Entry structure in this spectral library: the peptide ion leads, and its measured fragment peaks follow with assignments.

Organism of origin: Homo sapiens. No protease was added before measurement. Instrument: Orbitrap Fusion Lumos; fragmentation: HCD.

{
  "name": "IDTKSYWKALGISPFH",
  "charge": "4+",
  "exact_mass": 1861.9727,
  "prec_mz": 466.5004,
  "ms2": [
  {"mz": 120.0807, "intensity": 8, "label": "imm(F)"},
  {"mz": 123.1168, "intensity": 6},
  {"mz": 129.1022, "intensity": 64},
  {"mz": 130.0651, "intensity": 6},
  {"mz": 136.0755, "intensity": 5, "label": "imm(Y)"},
  {"mz": 143.0938, "intensity": 4},
  {"mz": 143.1177, "intensity": 5},
  {"mz": 156.0766, "intensity": 99, "label": "y1"},
  {"mz": 157.0969, "intensity": 5, "label": "int(SP-28)"},
  {"mz": 157.1335, "intensity": 10, "label": "int(AL-28)"},
  {"mz": 159.0914, "intensity": 13, "label": "imm(W)"},
  {"mz": 178.2476, "intensity": 4},
  {"mz": 178.2522, "intensity": 14},
  {"mz": 178.2620, "intensity": 100},
  {"mz": 183.1127, "intensity": 5},
  {"mz": 185.0922, "intensity": 5, "label": "int(SP)"},
  {"mz": 185.1281, "intensity": 4, "label": "int(AL)"},
  {"mz": 189.0869, "intensity": 7, "label": "int(DT-28)"},
  {"mz": 200.6024, "intensity": 14, "label": "y3^2"},
  {"mz": 201.1232, "intensity": 11, "label": "a2"},
  {"mz": 202.1072, "intensity": 10},
  {"mz": 217.0816, "intensity": 5, "label": "int(DT)"},
  {"mz": 217.1331, "intensity": 5},
  {"mz": 229.1180, "intensity": 13, "label": "b2"},
  {"mz": 230.1495, "intensity": 9, "label": "int(TK)"},
  {"mz": 244.1182, "intensity": 10, "label": "y4^2"},
  {"mz": 285.1340, "intensity": 4, "label": "y2-18"},
  {"mz": 298.1547, "intensity": 4},
  {"mz": 303.1446, "intensity": 25, "label": "y2"},
  {"mz": 315.1809, "intensity": 4, "label": "int(WK)"},
  {"mz": 338.7065, "intensity": 8},
  {"mz": 370.2442, "intensity": 7, "label": "int(KALG)"},
  {"mz": 382.1877, "intensity": 4, "label": "y3-18"},
  {"mz": 400.1974, "intensity": 61, "label": "y3"},
  {"mz": 414.1957, "intensity": 4},
  {"mz": 424.2278, "intensity": 4},
  {"mz": 432.2076, "intensity": 4, "label": "int(DTKS)"},
  {"mz": 469.2191, "intensity": 4, "label": "y4-18"},
  {"mz": 481.7397, "intensity": 4},
  {"mz": 485.2810, "intensity": 7, "label": "y9^2"},
  {"mz": 487.2294, "intensity": 57, "label": "y4"},
  {"mz": 490.7448, "intensity": 6},
  {"mz": 560.8301, "intensity": 4},
  {"mz": 577.2628, "intensity": 4},
  {"mz": 583.9695, "intensity": 9, "label": "y15^3"},
  {"mz": 600.3137, "intensity": 5, "label": "y5"},
  {"mz": 618.3450, "intensity": 16},
  {"mz": 632.3388, "intensity": 6, "label": "b11^2"},
  {"mz": 636.3117, "intensity": 4},
  {"mz": 657.3348, "intensity": 32, "label": "y6"},
  {"mz": 674.8845, "intensity": 7},
  {"mz": 703.3653, "intensity": 11, "label": "y12^2"},
  {"mz": 753.3544, "intensity": 4},
  {"mz": 763.3383, "intensity": 4},
  {"mz": 767.4144, "intensity": 4, "label": "y13^2"},
  {"mz": 770.4196, "intensity": 16, "label": "y7"},
  {"mz": 781.3511, "intensity": 7},
  {"mz": 841.4572, "intensity": 17, "label": "y8"},
  {"mz": 894.4344, "intensity": 7, "label": "b7"},
  {"mz": 909.4442, "intensity": 4},
  {"mz": 911.4576, "intensity": 6},
  {"mz": 969.5488, "intensity": 5, "label": "y9"},
  {"mz": 1035.5619, "intensity": 6},
  {"mz": 1150.5880, "intensity": 7}
]
}
Posterior probability: 0.99